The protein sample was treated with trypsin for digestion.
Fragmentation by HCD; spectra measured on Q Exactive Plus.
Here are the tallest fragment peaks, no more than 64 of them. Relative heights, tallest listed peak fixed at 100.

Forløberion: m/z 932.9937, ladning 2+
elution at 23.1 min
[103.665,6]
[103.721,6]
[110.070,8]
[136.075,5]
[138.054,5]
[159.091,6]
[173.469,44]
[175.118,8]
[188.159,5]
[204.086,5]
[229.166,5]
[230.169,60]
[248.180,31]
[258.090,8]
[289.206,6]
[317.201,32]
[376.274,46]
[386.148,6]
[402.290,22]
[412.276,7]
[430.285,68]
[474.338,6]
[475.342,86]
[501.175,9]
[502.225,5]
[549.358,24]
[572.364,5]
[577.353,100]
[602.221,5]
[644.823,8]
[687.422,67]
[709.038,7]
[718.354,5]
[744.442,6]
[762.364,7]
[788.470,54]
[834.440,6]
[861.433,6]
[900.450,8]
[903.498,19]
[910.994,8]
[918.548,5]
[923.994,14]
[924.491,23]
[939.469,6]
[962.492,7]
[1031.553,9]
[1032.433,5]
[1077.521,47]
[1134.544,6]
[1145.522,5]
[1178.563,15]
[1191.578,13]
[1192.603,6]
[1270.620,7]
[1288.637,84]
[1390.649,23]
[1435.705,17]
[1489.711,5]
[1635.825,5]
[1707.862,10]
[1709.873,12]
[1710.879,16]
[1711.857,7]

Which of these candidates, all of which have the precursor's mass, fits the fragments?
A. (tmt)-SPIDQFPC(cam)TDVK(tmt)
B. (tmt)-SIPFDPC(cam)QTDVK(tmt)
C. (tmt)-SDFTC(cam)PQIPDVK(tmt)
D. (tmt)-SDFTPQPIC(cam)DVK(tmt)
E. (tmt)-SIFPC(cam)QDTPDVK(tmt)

(tmt)-SIFPC(cam)QDTPDVK(tmt), listed as E.

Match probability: 99%
Ions assigned: 230.169 [cleaved tag], 258.090 [internal PC(cam)], 289.206 [a1], 317.201 [b1], 376.274 [y1], 386.148 [internal PC(cam)Q], 402.290 [a2], 412.276 [b2-H2O], 430.285 [b2], 475.342 [y2], 501.175 [internal PC(cam)QD], 549.358 [a3], 572.364 [y3-H2O], 577.353 [b3], 602.221 [internal PC(cam)QDT], 644.823 [y9^2], 687.422 [y4], 718.354 [y10^2], 788.470 [y5], 834.440 [b5], 903.498 [y6], 923.994 [precursor-H2O^2], 924.491 [precursor-H2O^2+i], 962.492 [b6], 1031.553 [y7], 1077.521 [b7], 1178.563 [b8], 1191.578 [y8], 1270.620 [y9-H2O], 1288.637 [y9], 1390.649 [b10], 1435.705 [y10], 1489.711 [b11]